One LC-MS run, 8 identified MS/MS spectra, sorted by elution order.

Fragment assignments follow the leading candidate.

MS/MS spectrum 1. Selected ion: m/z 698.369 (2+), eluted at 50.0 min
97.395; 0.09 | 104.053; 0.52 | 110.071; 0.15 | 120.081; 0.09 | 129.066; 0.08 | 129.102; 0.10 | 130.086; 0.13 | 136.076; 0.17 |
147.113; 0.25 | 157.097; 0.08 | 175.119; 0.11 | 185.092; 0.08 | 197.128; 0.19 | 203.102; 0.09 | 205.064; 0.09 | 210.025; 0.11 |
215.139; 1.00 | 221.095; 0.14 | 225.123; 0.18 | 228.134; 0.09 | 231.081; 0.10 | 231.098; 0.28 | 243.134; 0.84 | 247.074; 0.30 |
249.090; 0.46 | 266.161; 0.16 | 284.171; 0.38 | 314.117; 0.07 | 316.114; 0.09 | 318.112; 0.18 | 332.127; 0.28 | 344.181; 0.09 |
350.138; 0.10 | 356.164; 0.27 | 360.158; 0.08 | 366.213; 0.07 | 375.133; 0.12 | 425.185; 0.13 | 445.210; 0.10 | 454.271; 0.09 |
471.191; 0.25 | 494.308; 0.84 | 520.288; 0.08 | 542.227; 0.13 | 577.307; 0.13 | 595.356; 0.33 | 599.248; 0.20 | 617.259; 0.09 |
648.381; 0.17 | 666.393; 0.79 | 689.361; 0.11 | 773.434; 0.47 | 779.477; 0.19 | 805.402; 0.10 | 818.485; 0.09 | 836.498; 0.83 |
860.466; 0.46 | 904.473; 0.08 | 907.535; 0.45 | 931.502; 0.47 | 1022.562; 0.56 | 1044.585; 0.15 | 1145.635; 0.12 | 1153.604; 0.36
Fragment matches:
ion	m/z
y1	147.11
y2	284.17
y4	494.31
y5	595.36
y6	666.39
y7	779.48
y8	836.50
y9	907.54
y9++	454.27
y10	1022.56
y11	1153.60
y11++	577.31
b2	243.13
b6	617.26
y1-H2O	129.10
y1-NH3	130.09
y2-H2O	266.16
y6-H2O	648.38
y8-H2O	818.49
b2-H2O	225.12
b3-H2O	356.16
b4-H2O	471.19
b5-H2O	542.23
b6-H2O	599.25
a2	215.14
precursor-H2O++	689.36
int. AG	129.07
int. MD	247.07
int. MDA	318.11
int. LMD	360.16
int. MDAG	375.13
immonium M	104.05
immonium H	110.07
Putative peptide: ELMDAGIATPLHK (almost certain)
Residues whose order the peaks leave open: E1-L2, P10-L11

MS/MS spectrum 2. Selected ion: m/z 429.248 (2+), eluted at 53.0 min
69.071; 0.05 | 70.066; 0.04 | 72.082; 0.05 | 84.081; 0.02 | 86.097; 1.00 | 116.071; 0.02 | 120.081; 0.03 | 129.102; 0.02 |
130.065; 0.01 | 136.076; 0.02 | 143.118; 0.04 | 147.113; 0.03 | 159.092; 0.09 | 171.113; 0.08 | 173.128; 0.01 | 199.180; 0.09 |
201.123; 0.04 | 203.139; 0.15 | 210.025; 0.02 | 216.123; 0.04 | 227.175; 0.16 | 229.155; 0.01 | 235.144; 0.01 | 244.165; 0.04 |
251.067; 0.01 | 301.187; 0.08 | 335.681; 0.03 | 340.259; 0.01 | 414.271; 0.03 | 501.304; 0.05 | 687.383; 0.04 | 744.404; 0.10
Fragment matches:
ion	m/z
y1	147.11
y2	244.17
y3	301.19
y4	414.27
y5	501.30
y6	687.38
y7	744.40
b2	171.11
y1-H2O	129.10
y6-NH3++	335.68
a2	143.12
int. SI-CO	173.13
int. SI	201.12
immonium P	70.07
immonium K-NH3	84.08
immonium L/I	86.10
immonium W	159.09
Putative peptide: IGWSIGPK (almost certain)
Residues whose order the peaks leave open: none

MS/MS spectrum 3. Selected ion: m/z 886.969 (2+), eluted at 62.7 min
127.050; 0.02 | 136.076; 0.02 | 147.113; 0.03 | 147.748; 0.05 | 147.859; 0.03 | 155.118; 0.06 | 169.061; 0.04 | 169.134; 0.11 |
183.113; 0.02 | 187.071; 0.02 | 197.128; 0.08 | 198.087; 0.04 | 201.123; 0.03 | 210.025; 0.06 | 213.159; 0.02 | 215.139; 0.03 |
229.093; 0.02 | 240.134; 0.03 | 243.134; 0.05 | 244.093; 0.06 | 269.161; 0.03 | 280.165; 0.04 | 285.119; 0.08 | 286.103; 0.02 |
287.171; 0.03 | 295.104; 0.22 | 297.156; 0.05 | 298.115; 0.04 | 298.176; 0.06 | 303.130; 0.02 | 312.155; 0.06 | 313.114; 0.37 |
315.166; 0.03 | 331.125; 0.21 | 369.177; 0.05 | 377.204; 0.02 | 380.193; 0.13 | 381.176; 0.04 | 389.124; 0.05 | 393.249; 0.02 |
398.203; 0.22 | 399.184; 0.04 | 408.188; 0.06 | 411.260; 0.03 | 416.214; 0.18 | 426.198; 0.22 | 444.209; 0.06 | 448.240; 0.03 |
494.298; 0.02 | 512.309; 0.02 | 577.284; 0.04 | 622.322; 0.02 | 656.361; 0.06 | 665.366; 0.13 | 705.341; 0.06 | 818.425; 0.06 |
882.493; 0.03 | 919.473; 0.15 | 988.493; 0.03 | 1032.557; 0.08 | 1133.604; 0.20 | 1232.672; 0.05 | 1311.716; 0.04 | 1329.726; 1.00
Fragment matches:
ion	m/z
y1	147.11
y3	377.20
y4	448.24
y5	577.28
y6	705.34
y7	818.43
y8	919.47
y9	1032.56
y10	1133.60
y11	1232.67
y12	1329.73
y12++	665.37
b2	187.07
b3	244.09
b4	331.13
b5	444.21
y12-H2O	1311.72
y12-H2O++	656.36
b2-H2O	169.06
b4-H2O	313.11
b5-H2O	426.20
b7-H2O	622.32
a4	303.13
a5	416.21
int. PV-CO	169.13
int. SI-H2O	183.11
int. PV	197.13
int. SI	201.12
int. TL	215.14
int. SIP-H2O	280.17
int. SIP	298.18
int. GGSI	315.17
int. IPVT	411.26
int. PVTLT	512.31
Putative peptide: EGGSIPVTLTLQEATEK (almost certain)
Residues whose order the peaks leave open: E1-G2, T15-E16

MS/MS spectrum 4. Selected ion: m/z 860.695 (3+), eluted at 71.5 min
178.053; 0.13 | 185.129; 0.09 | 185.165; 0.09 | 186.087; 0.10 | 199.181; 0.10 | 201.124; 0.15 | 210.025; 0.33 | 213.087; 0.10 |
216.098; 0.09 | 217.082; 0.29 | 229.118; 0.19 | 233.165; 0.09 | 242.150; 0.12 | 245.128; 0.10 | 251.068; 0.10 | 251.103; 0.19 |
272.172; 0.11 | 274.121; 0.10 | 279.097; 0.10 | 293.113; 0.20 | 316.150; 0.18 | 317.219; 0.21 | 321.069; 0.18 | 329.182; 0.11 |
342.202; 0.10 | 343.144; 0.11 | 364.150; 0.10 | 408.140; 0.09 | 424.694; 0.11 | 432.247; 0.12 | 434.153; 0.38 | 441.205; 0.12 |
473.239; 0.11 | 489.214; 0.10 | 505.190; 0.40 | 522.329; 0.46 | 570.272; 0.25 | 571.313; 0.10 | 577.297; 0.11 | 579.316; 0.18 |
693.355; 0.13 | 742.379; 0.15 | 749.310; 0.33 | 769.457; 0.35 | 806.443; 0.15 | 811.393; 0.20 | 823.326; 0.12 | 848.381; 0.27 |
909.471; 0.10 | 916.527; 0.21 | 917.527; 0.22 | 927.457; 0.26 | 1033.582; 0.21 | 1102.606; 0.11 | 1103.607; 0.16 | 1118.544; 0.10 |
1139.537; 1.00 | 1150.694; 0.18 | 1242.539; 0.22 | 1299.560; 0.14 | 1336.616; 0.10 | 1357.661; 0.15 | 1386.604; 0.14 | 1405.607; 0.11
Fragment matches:
ion	m/z
y3	317.22
y4	432.25
y5	579.32
y6	742.38
y8	927.46
y10	1139.54
y10++	570.27
y11	1299.56
y12	1386.60
b2	321.07
b3	434.15
b4	505.19
b6	749.31
b7	848.38
int. PFVE	473.24
Putative peptide: C(+57.02)C(+57.02)LAPFVEGC(+57.02)SC(+57.02)PDGQYFDGIK (almost certain)
Residues whose order the peaks leave open: P5-F6, E8-C10, P13-D14, G15-Q16, G20-K22

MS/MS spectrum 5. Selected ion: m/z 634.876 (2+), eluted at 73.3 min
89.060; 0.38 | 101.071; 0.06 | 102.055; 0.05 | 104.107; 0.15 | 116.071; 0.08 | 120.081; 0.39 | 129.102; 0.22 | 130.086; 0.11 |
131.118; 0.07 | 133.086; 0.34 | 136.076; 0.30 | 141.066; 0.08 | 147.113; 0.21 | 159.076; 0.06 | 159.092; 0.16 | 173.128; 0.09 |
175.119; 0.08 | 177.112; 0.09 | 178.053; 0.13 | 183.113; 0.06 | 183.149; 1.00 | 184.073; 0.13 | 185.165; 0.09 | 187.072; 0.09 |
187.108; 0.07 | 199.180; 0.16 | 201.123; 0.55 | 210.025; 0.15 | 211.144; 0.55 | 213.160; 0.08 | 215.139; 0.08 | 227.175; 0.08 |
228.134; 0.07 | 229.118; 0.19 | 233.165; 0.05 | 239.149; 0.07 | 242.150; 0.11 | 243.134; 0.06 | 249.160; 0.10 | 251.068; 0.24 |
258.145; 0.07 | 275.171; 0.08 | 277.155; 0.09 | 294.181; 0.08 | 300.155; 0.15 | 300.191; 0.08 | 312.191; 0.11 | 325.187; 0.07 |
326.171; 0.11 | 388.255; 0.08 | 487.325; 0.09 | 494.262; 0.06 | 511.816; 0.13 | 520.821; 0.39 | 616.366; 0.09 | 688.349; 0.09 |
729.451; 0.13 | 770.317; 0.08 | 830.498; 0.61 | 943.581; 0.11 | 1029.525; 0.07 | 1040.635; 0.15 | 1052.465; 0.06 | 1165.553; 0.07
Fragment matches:
ion	m/z
y1	147.11
y2	275.17
y3	388.26
y4	487.33
y5	616.37
y6	729.45
y7	830.50
y8	943.58
y9	1040.64
y9++	520.82
b2	229.12
b3	326.17
y1-H2O	129.10
y1-NH3	130.09
y2-NH3	258.15
y9-H2O++	511.82
a2	201.12
int. PIT-H2O	294.18
int. PIT	312.19
immonium Q	101.07
immonium E	102.06
Putative peptide: DLPITLEVLQK (almost certain)
Residues whose order the peaks leave open: D1-L2

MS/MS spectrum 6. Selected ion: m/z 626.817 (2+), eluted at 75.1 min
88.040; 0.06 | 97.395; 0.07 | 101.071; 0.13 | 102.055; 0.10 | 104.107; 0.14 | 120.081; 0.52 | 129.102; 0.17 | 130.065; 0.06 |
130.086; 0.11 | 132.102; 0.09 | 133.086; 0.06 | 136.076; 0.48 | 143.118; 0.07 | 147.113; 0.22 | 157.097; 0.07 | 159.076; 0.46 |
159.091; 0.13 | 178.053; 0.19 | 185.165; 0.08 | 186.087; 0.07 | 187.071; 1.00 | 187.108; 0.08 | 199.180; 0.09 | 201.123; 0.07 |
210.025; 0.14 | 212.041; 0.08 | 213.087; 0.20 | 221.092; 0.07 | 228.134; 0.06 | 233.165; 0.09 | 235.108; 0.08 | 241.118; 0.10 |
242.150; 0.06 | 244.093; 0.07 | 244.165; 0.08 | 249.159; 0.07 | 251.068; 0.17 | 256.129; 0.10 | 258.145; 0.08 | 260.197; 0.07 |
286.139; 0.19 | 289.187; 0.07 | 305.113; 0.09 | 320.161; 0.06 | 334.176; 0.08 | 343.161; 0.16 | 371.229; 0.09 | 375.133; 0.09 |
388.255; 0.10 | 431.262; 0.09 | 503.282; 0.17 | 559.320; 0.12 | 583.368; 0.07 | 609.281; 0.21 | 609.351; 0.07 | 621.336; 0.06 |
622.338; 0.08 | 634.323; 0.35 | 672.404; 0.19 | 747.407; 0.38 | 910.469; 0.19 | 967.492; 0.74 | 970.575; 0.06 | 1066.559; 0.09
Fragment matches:
ion	m/z
y1	147.11
y2	260.20
y3	388.26
y4	503.28
y5	634.32
y6	747.41
y7	910.47
y8	967.49
y9	1066.56
b2	187.07
b3	286.14
b4	343.16
y1-H2O	129.10
y1-NH3	130.09
y3-NH3	371.23
a1	88.04
a2	159.08
a3	258.15
int. VG	157.10
int. GY	221.09
int. AVG	228.13
int. QL	242.15
int. DQ	244.09
int. VGY	320.16
int. GYL	334.18
int. MDQ	375.13
immonium Q	101.07
immonium Y	136.08
Putative peptide: DAVGYLMDQLK (almost certain)
Residues whose order the peaks leave open: D1-A2

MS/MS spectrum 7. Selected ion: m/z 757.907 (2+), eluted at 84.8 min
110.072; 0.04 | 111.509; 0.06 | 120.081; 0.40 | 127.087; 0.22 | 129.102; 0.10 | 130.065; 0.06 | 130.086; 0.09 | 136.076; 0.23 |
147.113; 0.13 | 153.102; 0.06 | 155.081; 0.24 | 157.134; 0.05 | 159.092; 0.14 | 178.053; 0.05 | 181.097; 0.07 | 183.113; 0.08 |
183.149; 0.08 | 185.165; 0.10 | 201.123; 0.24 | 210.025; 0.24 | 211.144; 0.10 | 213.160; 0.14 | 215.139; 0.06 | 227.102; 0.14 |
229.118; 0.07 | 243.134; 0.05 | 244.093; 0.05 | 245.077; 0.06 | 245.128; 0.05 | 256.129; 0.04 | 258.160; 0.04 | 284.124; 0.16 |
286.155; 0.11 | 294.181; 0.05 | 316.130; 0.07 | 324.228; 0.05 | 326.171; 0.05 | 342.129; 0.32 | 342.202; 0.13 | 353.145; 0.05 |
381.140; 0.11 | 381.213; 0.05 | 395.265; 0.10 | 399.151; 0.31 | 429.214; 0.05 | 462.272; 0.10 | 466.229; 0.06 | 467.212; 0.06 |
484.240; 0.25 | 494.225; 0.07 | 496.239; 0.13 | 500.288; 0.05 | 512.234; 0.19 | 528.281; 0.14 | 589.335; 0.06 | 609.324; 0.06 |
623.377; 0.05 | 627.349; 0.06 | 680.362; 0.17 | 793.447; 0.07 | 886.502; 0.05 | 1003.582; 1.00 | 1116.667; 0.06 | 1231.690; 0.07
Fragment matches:
ion	m/z
y1	147.11
y2	294.18
y3	381.21
y4	496.24
y5	609.32
y6	680.36
y7	793.45
y9	1003.58
y10	1116.67
y11	1231.69
b2	155.08
b3	284.12
b4	399.15
b5	512.23
y1-H2O	129.10
y1-NH3	130.09
b4-H2O	381.14
b5-H2O	494.23
a2	127.09
a3	256.13
a5	484.24
int. LP-CO	183.15
int. DL-CO	201.12
int. LP	211.14
int. PE	227.10
int. DL	229.12
int. ED	245.08
int. LPL	324.23
int. DLP	326.17
int. PED	342.13
int. PLIA	395.27
int. PLIAID	623.38
immonium F	120.08
Putative peptide: GPEDLPLIAIDSFK (almost certain)
Residues whose order the peaks leave open: G1-P2, P6-L7

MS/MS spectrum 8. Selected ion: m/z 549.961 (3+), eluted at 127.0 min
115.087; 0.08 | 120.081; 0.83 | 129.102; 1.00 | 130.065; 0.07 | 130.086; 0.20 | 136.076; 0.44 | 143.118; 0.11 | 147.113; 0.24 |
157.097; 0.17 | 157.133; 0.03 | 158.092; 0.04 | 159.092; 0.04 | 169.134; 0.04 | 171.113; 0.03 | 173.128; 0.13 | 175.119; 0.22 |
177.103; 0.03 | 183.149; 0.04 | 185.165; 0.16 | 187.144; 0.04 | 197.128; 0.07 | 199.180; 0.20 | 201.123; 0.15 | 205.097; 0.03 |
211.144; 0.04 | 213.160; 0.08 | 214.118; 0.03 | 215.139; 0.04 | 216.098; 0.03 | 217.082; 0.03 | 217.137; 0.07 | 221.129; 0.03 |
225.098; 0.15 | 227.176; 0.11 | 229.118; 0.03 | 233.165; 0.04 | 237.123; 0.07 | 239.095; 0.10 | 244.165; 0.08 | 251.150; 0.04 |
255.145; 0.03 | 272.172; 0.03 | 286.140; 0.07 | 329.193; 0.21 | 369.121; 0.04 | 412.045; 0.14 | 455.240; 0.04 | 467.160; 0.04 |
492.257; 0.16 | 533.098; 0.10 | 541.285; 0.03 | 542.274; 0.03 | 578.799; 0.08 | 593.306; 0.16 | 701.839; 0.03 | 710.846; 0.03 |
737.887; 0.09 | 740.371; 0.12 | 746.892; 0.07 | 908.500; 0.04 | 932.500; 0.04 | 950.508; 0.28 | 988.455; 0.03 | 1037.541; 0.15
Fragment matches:
ion	m/z
y1	175.12
y2	272.17
y3	329.19
y4	492.26
y5	593.31
y6	740.37
y8	950.51
y9	1037.54
b2	157.10
b3	214.12
b9	908.50
y1-NH3	158.09
y2-NH3	255.15
y8-H2O	932.50
y10-H2O++	578.80
a2	129.10
int. GF-CO	177.10
int. PL-CO	183.15
int. GF	205.10
int. PL	211.14
int. HS	225.10
int. IH	251.15
int. GFIH	455.24
immonium F	120.08
immonium Y	136.08
Putative peptide: GVGFIHSPLFTYGPR (almost certain)
Residues whose order the peaks leave open: G1-V2, F4-H6, P8-L9

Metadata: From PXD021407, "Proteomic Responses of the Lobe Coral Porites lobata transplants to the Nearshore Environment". Origin (species): Porites lobata. Reciprocal transplant experiment with lobe coral colonies from a polluted nearshore site and a less polluted offshore site, testing whether the populations are locally adapted. Fragments of three colonies per population were back- or cross-transplanted for 30 days (4 origin-by-site treatments) and the coral host proteome was compared. Sample conditions: material: coral fragment; extract: host S9 post-mitochondrial protein fraction, tryptic digest. The protease here was trypsin. Fragment spectra were generated by HCD and measured on Q Exactive.